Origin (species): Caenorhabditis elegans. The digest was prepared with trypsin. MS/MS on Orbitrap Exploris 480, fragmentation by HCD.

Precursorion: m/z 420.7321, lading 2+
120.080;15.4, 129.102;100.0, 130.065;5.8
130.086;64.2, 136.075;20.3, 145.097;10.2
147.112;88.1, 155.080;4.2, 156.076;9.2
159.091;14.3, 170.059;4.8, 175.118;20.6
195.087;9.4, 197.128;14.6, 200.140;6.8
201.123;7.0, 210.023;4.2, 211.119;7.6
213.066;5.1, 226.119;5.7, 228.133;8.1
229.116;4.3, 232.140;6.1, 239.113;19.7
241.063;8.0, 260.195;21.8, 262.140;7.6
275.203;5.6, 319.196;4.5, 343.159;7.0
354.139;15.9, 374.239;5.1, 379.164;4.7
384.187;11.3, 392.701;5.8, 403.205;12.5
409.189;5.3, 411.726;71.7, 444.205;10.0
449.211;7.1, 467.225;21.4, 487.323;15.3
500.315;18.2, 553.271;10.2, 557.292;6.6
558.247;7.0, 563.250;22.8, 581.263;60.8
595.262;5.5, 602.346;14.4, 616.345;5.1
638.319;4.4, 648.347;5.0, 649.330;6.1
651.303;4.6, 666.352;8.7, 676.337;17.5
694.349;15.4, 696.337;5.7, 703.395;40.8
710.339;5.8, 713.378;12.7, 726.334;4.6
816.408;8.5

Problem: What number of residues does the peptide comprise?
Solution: 7 amino acid residues.

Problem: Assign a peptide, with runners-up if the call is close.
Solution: HTDLNLK - near certain, 99%

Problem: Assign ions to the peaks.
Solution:
m/z 129.102: y1-H2O
m/z 130.086: y1-NH3
m/z 147.112: y1
m/z 200.140: internal LN-CO
m/z 201.123: internal DL-CO
m/z 211.119: a2
m/z 228.133: internal LN
m/z 229.116: internal DL
m/z 239.113: b2
m/z 260.195: y2
m/z 343.159: internal DLN
m/z 354.139: b3
m/z 374.239: y3
m/z 411.726: p-H2O++
m/z 444.205: internal TDLN
m/z 449.211: b4-H2O
m/z 467.225: b4
m/z 487.323: y4
m/z 553.271: a5
m/z 563.250: b5-H2O
m/z 581.263: b5
m/z 602.346: y5
m/z 666.352: a6
m/z 676.337: b6-H2O
m/z 694.349: b6
m/z 703.395: y6

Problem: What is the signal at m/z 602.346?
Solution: m/z 602.346 = y5; the last 5 residues (DLNLK), charge 1+.